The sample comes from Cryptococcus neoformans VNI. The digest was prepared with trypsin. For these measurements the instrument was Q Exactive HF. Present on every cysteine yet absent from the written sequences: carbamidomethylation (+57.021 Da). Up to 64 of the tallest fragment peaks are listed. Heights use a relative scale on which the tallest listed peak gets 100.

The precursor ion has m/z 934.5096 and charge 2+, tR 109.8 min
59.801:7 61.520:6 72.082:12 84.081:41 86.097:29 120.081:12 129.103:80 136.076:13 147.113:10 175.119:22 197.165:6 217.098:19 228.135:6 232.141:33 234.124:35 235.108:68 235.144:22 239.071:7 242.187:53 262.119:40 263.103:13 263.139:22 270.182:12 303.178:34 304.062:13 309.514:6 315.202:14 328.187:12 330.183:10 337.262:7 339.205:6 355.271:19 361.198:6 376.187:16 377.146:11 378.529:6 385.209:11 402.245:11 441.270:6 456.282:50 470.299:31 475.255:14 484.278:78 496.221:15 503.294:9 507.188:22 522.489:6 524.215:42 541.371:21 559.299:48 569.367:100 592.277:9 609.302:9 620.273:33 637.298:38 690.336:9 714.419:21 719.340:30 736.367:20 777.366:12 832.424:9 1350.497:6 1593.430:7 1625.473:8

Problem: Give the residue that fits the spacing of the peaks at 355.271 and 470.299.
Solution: Here the gap is 115.028, a match for aspartate (D) with its residue mass of 115.027.

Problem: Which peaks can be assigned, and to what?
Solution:
y1 175.119
y2 361.198
y4 559.299
y5 690.336
b2 242.187
b3 355.271
b4 470.299
b5 569.367
b3-H2O 337.262
a5 541.371
LDV internal 328.187
KLDV internal 456.282
Imm-V 72.082
Imm-K-NH3 84.081
Imm-L/I 86.097

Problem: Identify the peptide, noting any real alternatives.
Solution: IKLDVPLADNVMPTWR
How sure: confident, 99%
Likely interfering peptide: NFDFIVLGGGAGGCTVAGR (2+), giving y2 232.141, b2 262.119, y3 303.178, b3 377.146, y4 402.245, y5 503.294, b4 524.215, b5 637.298, b6 736.367, y8 777.366